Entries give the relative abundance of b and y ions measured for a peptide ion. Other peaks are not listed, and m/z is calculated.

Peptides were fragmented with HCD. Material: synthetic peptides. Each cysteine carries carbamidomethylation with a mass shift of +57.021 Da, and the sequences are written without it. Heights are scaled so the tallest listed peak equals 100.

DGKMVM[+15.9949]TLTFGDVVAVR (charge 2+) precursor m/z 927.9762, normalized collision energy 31
175.119 47 y1
301.151 20 b3
432.191 78 b4
531.260 67 b5
543.361 36 y5
715.410 44 y7
862.478 48 y8
963.526 100 y9
1076.610 48 y10
1177.658 71 y11
1324.693 41 y12

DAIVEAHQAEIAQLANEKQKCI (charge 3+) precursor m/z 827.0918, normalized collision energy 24
132.102 7 y1
187.071 21 b2
292.133 85 y2
300.155 100 b3
399.224 37 b4
420.228 26 y3
460.237 9 y7++
495.755 13 y8++
528.266 24 b5
532.754 22 b10++
548.286 15 y4
552.298 13 y9++
589.296 34 b11++
599.304 19 b6
616.327 11 y10++
624.815 41 b12++
651.845 21 y11++
676.381 17 y5
688.844 32 b13++
708.387 13 y12++
736.362 15 b7
745.386 32 b14++
772.909 5 y13++
780.904 12 b15++
805.424 11 y6
808.427 21 y14++
864.421 14 b8
872.457 28 y15++
902.447 20 b17++
919.467 33 y7
935.458 6 b9
940.986 61 y16++
976.505 53 y17++
990.504 46 y8
1030.524 18 b19++
1041.026 72 y18++
1064.501 33 b10
1090.560 62 y19++
1094.572 56 b20++
1103.588 15 y9
1147.102 6 y20++
1177.585 15 b11
1231.646 8 y10
1248.622 14 b12

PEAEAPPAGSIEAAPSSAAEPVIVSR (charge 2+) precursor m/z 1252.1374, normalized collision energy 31
175.119 5 y1
227.103 15 b2
262.151 8 y2
298.140 16 b3
361.219 9 y3
427.182 15 b4
474.303 5 y4
498.219 23 b5
595.272 22 b6
670.425 32 y6
692.325 2 b7
763.362 9 b8
799.467 5 y7
820.384 6 b9
870.504 5 y8
907.416 3 b10
941.541 3 y9
955.005 4 y20++
1003.531 100 y21++
1020.500 4 b11
1028.573 3 y10
1039.050 3 y22++
1115.605 3 y11
1149.542 8 b12
1212.658 56 y12
1220.579 8 b13
1283.695 17 y13
1291.616 9 b14
1354.733 15 y14
1483.775 11 y15
1596.859 5 y16
1683.891 5 y17
1740.913 7 y18
1811.950 2 y19
1833.850 2 b20
1909.003 9 y20